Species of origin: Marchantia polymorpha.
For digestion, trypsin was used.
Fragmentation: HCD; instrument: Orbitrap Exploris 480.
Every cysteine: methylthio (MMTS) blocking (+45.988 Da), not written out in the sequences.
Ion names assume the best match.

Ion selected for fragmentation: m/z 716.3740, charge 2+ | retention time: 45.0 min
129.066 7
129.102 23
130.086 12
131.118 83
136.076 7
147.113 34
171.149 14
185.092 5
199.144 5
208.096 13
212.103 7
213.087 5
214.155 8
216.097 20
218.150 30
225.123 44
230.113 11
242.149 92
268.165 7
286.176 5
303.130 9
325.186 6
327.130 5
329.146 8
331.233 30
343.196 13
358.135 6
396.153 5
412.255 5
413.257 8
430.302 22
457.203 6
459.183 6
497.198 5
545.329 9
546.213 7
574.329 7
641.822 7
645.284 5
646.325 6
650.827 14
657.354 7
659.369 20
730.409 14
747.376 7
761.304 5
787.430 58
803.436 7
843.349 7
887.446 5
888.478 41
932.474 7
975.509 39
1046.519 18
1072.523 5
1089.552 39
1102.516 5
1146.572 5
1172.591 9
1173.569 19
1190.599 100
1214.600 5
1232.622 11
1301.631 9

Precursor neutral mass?
1430.733 Da = 2 × (m/z − 1.00728).

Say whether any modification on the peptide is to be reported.
No, nothing to report.

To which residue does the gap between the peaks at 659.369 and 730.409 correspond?
Gap of 71.040 observed, consistent with residue mass 71.037 for alanine (A).

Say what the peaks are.
129.066 (int. GA), 129.102 (y(1)-H2O), 130.086 (y(1)-NH3), 147.113 (y(1)), 212.103 (int. QT-H2O), 214.155 (a(2)), 216.097 (int. TN), 218.150 (y(2)), 225.123 (b(2)-NH3), 230.113 (int. QT), 242.149 (b(2)), 303.130 (int. TNS), 325.186 (b(3)-H2O), 329.146 (int. NDV), 331.233 (y(3)), 343.196 (b(3)), 358.135 (int. GAND), 430.302 (y(4)), 545.329 (y(5)), 650.827 (y(13)-H2O^2), 659.369 (y(6)), 730.409 (y(7)), 787.430 (y(8)), 888.478 (y(9)), 975.509 (y(10)), 1072.523 (y(11)-NH3), 1089.552 (y(11)), 1172.591 (y(12)-H2O), 1173.569 (y(12)-NH3), 1190.599 (y(12)), 1214.600 (b(12)), 1301.631 (y(13)-NH3)

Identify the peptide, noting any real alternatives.
1. LQTNSTGANDVLAK (prob. 0.99)

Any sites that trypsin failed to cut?
No site was missed.